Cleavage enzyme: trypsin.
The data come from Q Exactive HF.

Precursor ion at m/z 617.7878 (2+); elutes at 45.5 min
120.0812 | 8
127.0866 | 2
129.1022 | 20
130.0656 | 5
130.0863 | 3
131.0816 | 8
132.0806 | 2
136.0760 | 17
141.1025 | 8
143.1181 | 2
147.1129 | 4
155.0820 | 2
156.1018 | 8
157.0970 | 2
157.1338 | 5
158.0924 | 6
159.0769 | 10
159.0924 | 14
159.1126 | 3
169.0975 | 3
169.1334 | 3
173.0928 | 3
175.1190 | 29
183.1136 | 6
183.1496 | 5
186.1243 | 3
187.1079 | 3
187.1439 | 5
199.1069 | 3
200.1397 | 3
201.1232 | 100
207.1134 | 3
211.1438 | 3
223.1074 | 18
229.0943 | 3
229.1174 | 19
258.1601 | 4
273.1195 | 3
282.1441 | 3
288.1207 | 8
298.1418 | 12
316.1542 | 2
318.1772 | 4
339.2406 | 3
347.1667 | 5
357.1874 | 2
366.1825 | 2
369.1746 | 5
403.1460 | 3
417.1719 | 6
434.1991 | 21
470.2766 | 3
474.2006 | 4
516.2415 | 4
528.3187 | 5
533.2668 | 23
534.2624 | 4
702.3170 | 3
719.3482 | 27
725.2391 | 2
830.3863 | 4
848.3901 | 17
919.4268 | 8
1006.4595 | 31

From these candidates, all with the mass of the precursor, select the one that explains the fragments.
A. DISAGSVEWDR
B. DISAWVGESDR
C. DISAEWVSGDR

Which one? C, DISAEWVSGDR. The counts of b and y ions that match are 6 for A, 6 for B and 11 for C.

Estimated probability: 0.99
Fragment ions:
175.1190 y1
347.1667 y3
434.1991 y4
533.2668 y5
719.3482 y6
848.3901 y7
919.4268 y8
1006.4595 y9
229.1174 b2
316.1542 b3
702.3170 b6
158.0924 y1-NH3
273.1195 y2-NH3
417.1719 y4-NH3
516.2415 y5-NH3
830.3863 y7-H2O
298.1418 b3-H2O
369.1746 b4-H2O
201.1232 a2
131.0816 internal-SA-CO
159.0769 internal-SA
159.1126 internal-VS-CO
169.0975 internal-VS-H2O
187.1079 internal-VS
288.1207 internal-SAE
474.2006 internal-SAEW
159.0924 Imm-W